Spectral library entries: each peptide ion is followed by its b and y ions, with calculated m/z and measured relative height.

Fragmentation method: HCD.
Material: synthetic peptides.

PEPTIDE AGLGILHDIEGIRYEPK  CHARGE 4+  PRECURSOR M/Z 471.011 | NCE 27
129.0659: 13.57 <b2>,
147.1128: 3.20 <y1>,
242.1499: 3.09 <b3>,
244.1656: 41.65 <y2>,
299.1714: 1.32 <b4>,
373.2082: 0.16 <y3>,
403.2320: 0.27 <y6++>,
412.2554: 0.61 <b5>,
431.7427: 5.98 <y7++>,
452.9017: 11.91 <y11+++>,
490.5964: 21.22 <y12+++>,
496.2640: 1.68 <y8++>,
528.2911: 9.16 <y13+++>,
536.2715: 3.13 <y4>,
547.2983: 100.00 <y14+++>,
552.8060: 7.18 <y9++>,
584.9929: 45.07 <y15+++>,
604.0001: 77.10 <y16+++>,
610.3195: 17.11 <y10++>,
678.8489: 38.94 <y11++>,
692.3726: 0.69 <y5>,
735.3910: 28.30 <y12++>,
791.9330: 1.83 <y13++>,
805.4567: 0.18 <y6>,
820.4437: 13.76 <y14++>,
862.4781: 1.76 <y7>,
991.5208: 1.13 <y8>,
1104.6047: 1.04 <y9>,
1219.6317: 1.43 <y10>

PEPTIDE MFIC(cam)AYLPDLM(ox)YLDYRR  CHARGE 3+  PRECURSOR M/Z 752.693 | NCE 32
175.1190: 25.10 <y1>,
279.1162: 100.00 <b2>,
331.2201: 2.28 <y2>,
392.2002: 12.85 <b3>,
494.2834: 35.91 <y3>,
552.2309: 4.58 <b4>,
573.2922: 33.33 <y8++>,
609.3104: 5.29 <y4>,
679.3321: 46.24 <y10++>,
722.3944: 4.45 <y5>,
735.8741: 20.25 <y11++>,
817.4058: 43.09 <y12++>,
852.9243: 58.94 <y13++>,
885.4577: 2.42 <y6>,
932.9396: 74.80 <y14++>,
989.4817: 31.74 <y15++>,
1063.0159: 4.27 <y16++>,
1145.5771: 3.88 <y8>,
1357.6569: 6.40 <y10>

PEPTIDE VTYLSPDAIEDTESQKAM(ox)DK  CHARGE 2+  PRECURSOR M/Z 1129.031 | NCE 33
201.1234: 43.09 <b2>,
364.1867: 100.00 <b3>,
409.1751: 18.30 <y3>,
477.2708: 34.81 <b4>,
480.2122: 46.04 <y4>,
823.3978: 17.31 <y7>,
847.3829: 88.09 <y15++>,
890.8989: 36.89 <y16++>,
947.4409: 19.02 <y17++>,
998.4644: 58.94 <b18++>,
1053.4882: 13.62 <y9>,
1168.5150: 18.19 <y10>,
1297.5576: 39.92 <y11>,
1410.6417: 14.61 <y12>,
1693.7585: 36.52 <y15>

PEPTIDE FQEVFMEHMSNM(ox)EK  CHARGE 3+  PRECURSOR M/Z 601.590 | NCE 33
147.1128: 34.40 <y1>,
276.1343: 100.00 <b2>,
405.1768: 29.83 <b3>,
423.1908: 10.76 <y3>,
446.6862: 44.04 <y7++>,
504.2453: 3.85 <b4>,
511.2075: 15.04 <y8++>,
537.2337: 11.64 <y4>,
576.7277: 41.97 <y9++>,
590.2517: 2.57 <b9++>,
624.2657: 50.83 <y5>,
650.2620: 92.82 <y10++>,
690.7892: 2.82 <b11++>,
699.7961: 35.55 <y11++>,
755.3062: 84.81 <y6>,
764.3069: 52.29 <b12++>,
764.3174: 52.29 <y12++>,
892.3652: 39.92 <y7>,
1021.4077: 25.81 <y8>,
1152.4482: 17.97 <y9>,
1299.5166: 13.42 <y10>,
1398.5851: 2.05 <y11>

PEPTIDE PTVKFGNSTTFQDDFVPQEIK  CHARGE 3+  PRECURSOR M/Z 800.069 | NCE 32
147.1128: 6.23 <y1>,
199.1077: 9.63 <b2>,
260.1969: 6.16 <y2>,
298.1761: 4.27 <b3>,
307.6790: 2.82 <y5++>,
372.7056: 0.54 <b7++>,
389.2395: 6.74 <y3>,
416.2216: 0.71 <b8++>,
426.2711: 5.07 <b4>,
466.7455: 1.48 <b9++>,
517.2980: 3.41 <y4>,
573.3395: 2.73 <b5>,
590.8035: 0.74 <b11++>,
609.8037: 0.62 <y10++>,
614.3508: 100.00 <y5>,
630.3610: 1.69 <b6>,
654.8328: 1.67 <b12++>,
683.3379: 0.71 <y11++>,
712.3463: 1.88 <b13++>,
713.4192: 10.76 <y6>,
744.4039: 3.66 <b7>,
769.8597: 4.06 <b14++>,
831.4359: 2.93 <b8>,
843.3939: 0.71 <b15++>,
860.4876: 6.96 <y7>,
932.4836: 3.59 <b9>,
975.5146: 7.22 <y8>,
1033.5312: 4.93 <b10>,
1090.5415: 14.66 <y9>,
1100.5497: 1.06 <y19++>,
1180.5997: 3.23 <b11>,
1218.6001: 5.36 <y10>,
1365.6685: 3.26 <y11>,
1466.7162: 0.90 <y12>,
1784.8490: 0.63 <b16>